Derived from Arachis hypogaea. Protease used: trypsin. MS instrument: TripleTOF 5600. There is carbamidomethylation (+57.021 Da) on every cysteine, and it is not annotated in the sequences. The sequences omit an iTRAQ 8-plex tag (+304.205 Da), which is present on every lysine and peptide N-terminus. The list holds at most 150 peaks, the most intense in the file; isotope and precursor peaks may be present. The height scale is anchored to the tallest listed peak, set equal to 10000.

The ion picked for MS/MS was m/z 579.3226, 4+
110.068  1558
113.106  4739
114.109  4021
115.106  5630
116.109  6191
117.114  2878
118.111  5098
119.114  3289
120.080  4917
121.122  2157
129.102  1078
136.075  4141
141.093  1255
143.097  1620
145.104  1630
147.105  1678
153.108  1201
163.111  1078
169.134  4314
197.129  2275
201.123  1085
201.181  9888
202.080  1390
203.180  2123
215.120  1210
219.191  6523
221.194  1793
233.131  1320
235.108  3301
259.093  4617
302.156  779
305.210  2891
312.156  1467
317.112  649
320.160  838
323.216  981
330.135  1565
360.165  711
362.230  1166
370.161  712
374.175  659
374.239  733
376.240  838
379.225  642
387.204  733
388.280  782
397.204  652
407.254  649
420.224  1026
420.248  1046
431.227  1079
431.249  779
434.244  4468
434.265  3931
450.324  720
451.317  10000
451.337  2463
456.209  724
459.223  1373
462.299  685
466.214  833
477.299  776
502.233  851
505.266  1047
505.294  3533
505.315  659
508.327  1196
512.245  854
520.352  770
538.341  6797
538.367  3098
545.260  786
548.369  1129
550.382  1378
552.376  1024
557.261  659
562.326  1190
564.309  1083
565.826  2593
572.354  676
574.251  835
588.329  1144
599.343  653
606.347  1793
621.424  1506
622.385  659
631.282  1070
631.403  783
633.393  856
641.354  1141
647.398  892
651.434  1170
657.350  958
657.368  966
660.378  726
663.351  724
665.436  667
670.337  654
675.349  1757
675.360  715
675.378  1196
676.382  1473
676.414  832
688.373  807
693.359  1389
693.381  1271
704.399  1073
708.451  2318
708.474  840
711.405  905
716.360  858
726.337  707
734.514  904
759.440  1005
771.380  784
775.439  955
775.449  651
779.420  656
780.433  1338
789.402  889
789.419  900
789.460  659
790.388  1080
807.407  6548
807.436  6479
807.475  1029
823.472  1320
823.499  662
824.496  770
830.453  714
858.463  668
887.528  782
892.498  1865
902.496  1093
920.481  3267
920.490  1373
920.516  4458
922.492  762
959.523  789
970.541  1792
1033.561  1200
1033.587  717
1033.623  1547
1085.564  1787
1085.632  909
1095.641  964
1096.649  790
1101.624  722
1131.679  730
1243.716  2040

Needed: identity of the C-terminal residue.
Lysine, written K.

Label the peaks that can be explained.
451.317 [y1] | 538.341 [y2] | 651.434 [y3] | 708.451 [y4] | 823.472 [y5] | 970.541 [y6] | 1085.564 [y7] | 641.354 [y9(2+)] | 434.244 [b1] | 505.294 [b2] | 606.347 [b3] | 693.381 [b4] | 807.407 [b5] | 920.490 [b6] | 1033.587 [b7] | 588.329 [b3-H2O] | 675.349 [b4-H2O] | 789.402 [b5-H2O] | 790.388 [b5-NH3] | 902.496 [b6-H2O] | 477.299 [a2] | 779.420 [a5] | 892.498 [a6] | 312.156 [PVN(deam) internal] | 459.223 [PVN(deam)F internal] | 574.251 [PVN(deam)FN(deam) internal] | 305.210 [cleaved tag] | 113.106 [reporter] | 114.109 [reporter] | 115.106 [reporter] | 116.109 [reporter] | 117.114 [reporter] | 118.111 [reporter] | 119.114 [reporter] | 121.122 [reporter]

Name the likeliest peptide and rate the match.
EATSNLLPVN(deam)FN(deam)GLSK
Probability: 95%

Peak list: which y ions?
y1, y2, y3, y4, y5, y6, y7 and y9.

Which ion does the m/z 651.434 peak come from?
At m/z 651.434 the ion is y3, which denotes the last 3 residues (LSK), charge 1+.

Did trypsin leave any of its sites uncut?
Zero.

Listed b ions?
b1, b2, b3, b4, b5, b6 and b7.